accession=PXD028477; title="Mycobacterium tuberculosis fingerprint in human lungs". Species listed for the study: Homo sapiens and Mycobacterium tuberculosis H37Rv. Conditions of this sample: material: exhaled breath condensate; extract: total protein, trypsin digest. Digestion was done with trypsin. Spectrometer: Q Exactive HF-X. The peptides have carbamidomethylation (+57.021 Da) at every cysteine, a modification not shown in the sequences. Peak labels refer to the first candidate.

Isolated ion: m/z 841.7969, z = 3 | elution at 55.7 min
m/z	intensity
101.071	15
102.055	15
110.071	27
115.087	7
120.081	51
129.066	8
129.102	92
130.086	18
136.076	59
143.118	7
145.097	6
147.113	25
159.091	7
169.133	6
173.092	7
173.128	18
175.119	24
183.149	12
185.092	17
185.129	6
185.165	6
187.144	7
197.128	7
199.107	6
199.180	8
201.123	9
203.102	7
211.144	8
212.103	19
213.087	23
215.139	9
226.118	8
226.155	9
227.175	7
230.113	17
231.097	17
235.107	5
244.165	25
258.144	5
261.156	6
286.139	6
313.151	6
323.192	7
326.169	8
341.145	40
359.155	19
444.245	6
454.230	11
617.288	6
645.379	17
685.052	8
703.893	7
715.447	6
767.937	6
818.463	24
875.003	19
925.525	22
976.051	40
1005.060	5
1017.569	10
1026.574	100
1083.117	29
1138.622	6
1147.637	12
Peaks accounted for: 175.119 is y1; 645.379 is y5; 323.192 is y5^2+; 703.893 is y12^2+; 767.937 is y13^2+; 818.463 is y14^2+; 875.003 is y15^2+; 925.525 is y16^2+; 976.051 is y17^2+; 1026.574 is y18^2+; 1083.117 is y19^2+; 1147.637 is y20^2+; 129.066 is b2; 230.113 is b3; 359.155 is b4; 1017.569 is y18-H2O^2+; 1138.622 is y20-H2O^2+; 212.103 is b3-H2O; 341.145 is b4-H2O; 454.230 is b5-H2O; 101.071 is a2; 145.097 is internal-AT-CO; 173.092 is internal-AT; 173.128 is internal-LS-CO; 185.092 is internal-TT-H2O; 187.144 is internal-IT-CO; 197.128 is internal-IT-H2O; 201.123 is internal-LS; 203.102 is internal-TT; 213.087 is internal-TE-H2O; 215.139 is internal-IT; 231.097 is internal-TE; 235.107 is internal-SF; 102.055 is imm. E; 120.081 is imm. F
Peptide matches:
  GATEITTTITKLSFVTVDSNLRR	high
Mods: none | Calculated mass: 2522.3704 Da | Precursor mass error: -0.6 ppm | Bonds covered: 12 of 22 | Source protein: Alpha-2-macroglobulin (A2M, Q7SIH1) | Residues: 339-361